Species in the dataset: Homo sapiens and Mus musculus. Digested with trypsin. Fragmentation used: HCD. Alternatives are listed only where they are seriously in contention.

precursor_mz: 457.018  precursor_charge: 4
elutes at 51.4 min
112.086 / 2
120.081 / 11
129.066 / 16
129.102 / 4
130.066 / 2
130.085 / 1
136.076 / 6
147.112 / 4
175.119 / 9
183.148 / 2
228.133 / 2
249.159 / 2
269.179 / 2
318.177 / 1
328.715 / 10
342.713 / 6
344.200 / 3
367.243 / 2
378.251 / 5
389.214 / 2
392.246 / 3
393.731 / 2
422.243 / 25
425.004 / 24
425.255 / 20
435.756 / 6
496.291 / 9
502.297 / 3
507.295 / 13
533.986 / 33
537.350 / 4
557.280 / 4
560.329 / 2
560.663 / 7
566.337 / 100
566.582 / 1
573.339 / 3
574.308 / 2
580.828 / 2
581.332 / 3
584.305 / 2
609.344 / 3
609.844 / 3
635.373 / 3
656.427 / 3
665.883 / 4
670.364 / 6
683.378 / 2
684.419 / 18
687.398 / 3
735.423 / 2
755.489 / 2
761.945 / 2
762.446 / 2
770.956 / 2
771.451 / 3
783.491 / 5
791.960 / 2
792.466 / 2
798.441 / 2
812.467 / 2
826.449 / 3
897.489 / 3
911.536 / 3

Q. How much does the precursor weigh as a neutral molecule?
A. (m/z − 1.00728) × 4 = 1824.043 Da.

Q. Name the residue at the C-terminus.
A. R, that is, arginine.

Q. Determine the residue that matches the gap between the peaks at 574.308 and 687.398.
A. Taking the difference yields 113.090, in agreement with leucine or isoleucine (L/I), residue mass 113.084.

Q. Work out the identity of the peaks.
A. imm(R-17) (112.086); imm(F) (120.081); b2 (129.066); y1 (175.119); internal IN (228.133); y5^2 (344.200); internal PLR (367.243); y6^2 (393.731); y7^2 (422.243); y15^4 (425.004); y15^4 iso1 (425.255); y13^3 (496.291); y9^2 (507.295); y14^3 (533.986); internal PLRLG (537.350); y4-17 (557.280); y15^3 (566.337); y4 (574.308); y10^2 (580.828); y10^2 iso1 (581.332); y11^2 (609.344); y11^2 iso1 (609.844); y12^2 (665.883); y5-17 (670.364); internal PLRLGF (684.419); y5 (687.398); y13-17^2 (735.423); y14-17^2 (791.960); y14-17^2 iso1 (792.466); b8 (812.467); y7-17 (826.449); y8-17 (897.489); b9 (911.536)

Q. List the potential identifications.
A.
1) GAPLRLGFVAGVINRER (prob. 99%)
Looks chimeric with: QASPSIVIALAGNK, charge 3, m/z 456.93; its peaks: y1 (147.112); y3 (318.177); y4 (389.214); y5 (502.297); y6 (573.339); b6 (584.305)